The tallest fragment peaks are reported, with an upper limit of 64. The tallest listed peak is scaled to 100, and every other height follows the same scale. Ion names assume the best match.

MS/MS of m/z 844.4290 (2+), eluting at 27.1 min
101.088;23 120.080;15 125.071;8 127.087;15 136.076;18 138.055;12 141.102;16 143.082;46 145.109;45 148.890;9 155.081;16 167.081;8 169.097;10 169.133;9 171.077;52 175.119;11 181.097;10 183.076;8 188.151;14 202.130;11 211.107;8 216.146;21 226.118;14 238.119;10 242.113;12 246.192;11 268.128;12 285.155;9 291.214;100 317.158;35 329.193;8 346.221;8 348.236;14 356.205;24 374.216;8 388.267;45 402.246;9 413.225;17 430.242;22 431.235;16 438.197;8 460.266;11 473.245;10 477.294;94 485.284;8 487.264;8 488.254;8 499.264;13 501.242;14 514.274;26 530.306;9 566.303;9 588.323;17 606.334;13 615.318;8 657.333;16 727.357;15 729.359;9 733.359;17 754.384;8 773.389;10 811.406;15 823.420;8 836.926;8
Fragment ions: 291.21: y1, 477.29: y2, 606.33: y3, 216.15: b1, 374.22: b3, 431.24: b4, 460.27: y2-NH3, 588.32: y3-H2O, 356.21: b3-H2O, 413.23: b4-H2O, 514.27: b5-H2O, 615.32: b6-H2O, 773.39: b8-H2O, 188.15: a1, 346.22: a3, 136.08: immonium Y, 145.11: intact tag
Possible sequences: {"[iTRAQ4plex]-AASGTTGTYQEWK[iTRAQ4plex]": 0.99}
Modifications: an iTRAQ 4-plex tag on the N-terminus and an iTRAQ 4-plex tag on K13
Elemental formula: C69[13C]6H114N18[15N]2O24
Error: -1.3 ppm
Matched intensity: 40%
Protein: Apolipoprotein B-100 (APOB, P04114)
Observed mass: 1686.843 Da

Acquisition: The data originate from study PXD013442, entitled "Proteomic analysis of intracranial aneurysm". Species sampled: Homo sapiens. The sample: material: brain vessel tissue; groups in itraq mix: control and three intracranial aneurysm subgroups (pooled). The digesting enzyme was trypsin. Fragment spectra were generated by HCD and measured on LTQ Orbitrap.